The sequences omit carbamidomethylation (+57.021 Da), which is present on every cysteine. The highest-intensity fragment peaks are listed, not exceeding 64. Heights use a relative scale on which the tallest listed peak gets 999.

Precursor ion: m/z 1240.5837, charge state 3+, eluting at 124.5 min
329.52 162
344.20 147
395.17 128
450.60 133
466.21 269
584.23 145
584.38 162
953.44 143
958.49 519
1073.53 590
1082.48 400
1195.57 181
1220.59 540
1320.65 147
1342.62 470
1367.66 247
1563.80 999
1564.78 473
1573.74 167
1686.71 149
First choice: AGHEAPYNIELFSGSPDDANAPVFFN[Deamidated]GAMDVLQPK (high)
Modifications: deamidation on N26; Molecular formula: C167H243N41O54S; Mass error: +1.2 ppm; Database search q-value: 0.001; Protein match: Sugar ABC transporter substrate-binding protein (xylF, A0A4Y4BA09); Position in protein: 170-204
Peak labels: int PVF at 344.20; b4 at 395.17; b5 at 466.21; int PDDANA at 584.23; y5 at 584.38; b9 at 953.44; y9 at 958.49; y10 at 1073.53; b10 at 1082.48; b11 at 1195.57; y11 at 1220.59; b12 at 1342.62; y12 at 1367.66; y14 at 1563.80; b15 at 1573.74

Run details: The sample is from Microbacterium sp. Protease used: trypsin. MS used: Q Exactive HF.